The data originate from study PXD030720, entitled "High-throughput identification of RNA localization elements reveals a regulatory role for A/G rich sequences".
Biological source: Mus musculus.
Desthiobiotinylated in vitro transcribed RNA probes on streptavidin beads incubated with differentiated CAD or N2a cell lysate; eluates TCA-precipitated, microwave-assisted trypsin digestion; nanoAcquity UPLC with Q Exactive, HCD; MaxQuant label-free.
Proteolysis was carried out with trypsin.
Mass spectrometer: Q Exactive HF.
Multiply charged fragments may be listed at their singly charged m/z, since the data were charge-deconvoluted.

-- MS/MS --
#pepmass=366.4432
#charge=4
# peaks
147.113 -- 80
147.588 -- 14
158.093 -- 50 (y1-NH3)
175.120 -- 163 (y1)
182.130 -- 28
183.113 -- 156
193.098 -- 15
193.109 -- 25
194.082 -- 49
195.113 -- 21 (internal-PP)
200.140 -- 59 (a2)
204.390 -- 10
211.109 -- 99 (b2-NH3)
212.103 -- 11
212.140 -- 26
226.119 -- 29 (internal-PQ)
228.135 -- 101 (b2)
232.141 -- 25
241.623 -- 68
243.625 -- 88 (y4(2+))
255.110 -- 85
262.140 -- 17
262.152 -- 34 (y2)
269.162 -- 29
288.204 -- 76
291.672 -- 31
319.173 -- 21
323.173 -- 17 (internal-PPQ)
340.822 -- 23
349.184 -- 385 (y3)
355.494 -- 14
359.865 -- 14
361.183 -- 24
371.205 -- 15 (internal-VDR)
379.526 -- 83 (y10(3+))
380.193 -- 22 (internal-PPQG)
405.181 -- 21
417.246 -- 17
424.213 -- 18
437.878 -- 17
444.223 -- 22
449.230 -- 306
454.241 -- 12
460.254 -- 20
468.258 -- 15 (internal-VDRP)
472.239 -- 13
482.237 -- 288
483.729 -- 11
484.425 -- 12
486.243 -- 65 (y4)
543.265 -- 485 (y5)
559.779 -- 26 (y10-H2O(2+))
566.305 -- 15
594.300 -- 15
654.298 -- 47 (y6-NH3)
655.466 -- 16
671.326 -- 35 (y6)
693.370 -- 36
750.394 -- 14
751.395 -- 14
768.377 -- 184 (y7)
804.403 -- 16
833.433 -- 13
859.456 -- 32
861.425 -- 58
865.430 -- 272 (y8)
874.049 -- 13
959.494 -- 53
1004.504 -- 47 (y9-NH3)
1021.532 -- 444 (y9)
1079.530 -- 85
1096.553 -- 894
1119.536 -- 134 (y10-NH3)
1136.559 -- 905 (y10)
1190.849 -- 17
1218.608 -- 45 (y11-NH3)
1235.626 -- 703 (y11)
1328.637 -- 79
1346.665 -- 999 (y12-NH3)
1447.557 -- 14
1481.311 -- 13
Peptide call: VQVDRPPQGHSSR
Estimated confidence: almost certain
Mass error: +0.0 ppm; Matched intensity: 65%; From protein: DNA-directed RNA polymerase, mitochondrial (Polrmt, Q8BKF1); Location: 84-96; Observed mass: 1461.744 Da; Order not shown by the fragments: V1-Q2